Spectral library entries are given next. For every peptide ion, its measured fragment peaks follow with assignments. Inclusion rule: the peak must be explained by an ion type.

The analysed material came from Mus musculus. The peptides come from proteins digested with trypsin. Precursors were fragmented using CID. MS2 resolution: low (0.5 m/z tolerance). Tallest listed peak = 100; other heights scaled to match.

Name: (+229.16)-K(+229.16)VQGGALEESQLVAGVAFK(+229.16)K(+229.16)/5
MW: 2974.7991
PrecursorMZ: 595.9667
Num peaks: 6
376.23 100 y1
377.16 26 y1 13C
440.92 42 y3++
554.58 75 y6++
589.92 34 y7++
793.48 15 b11++
ID confidence: 99%

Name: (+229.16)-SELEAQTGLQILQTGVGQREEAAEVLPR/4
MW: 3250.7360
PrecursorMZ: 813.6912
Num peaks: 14
272.20 9 y2
385.15 13 y3
484.26 16 y4
585.33 25 y10++
678.08 58 y12++
688.23 9 b4
756.10 100 y14++
789.33 14 y22+++
887.33 12 b6
891.23 16 b15-H2O++
927.36 84 y17++
983.70 33 y18++
1047.55 18 y19++
1133.00 11 y21++
ID confidence: 99%

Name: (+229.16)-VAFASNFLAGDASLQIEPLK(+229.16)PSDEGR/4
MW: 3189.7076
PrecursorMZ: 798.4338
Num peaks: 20
614.42 100 y9++
660.05 45 y6
661.17 21 y6 13C
678.87 66 y10++
704.79 11 y18+++
735.59 33 y11++
740.74 14 b13++
788.52 34 b14-H2O++
819.28 12 b6
856.44 11 y13++
861.40 7 b15++
899.36 19 y14++
918.00 66 b16++
935.02 10 y15++
966.33 12 b7
982.84 50 b17++
1021.53 46 y17++
1057.06 36 y18++
1113.02 8 y19++
1150.52 5 b9
ID confidence: 99%

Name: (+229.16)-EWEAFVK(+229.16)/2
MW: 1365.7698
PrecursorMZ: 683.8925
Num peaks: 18
331.17 21 a1
359.23 66 b1
376.24 71 y1
377.21 12 y1 13C
475.27 51 y2
504.55 11 y6++
517.20 14 a2
545.27 36 b2
622.16 53 y3
646.38 19 a3
693.46 100 y4
745.27 46 b4
804.26 11 y5-H2O
822.37 48 y5
892.31 60 b5
991.42 58 b6
1008.46 82 y6
1009.35 15 y6 13C
ID confidence: 99%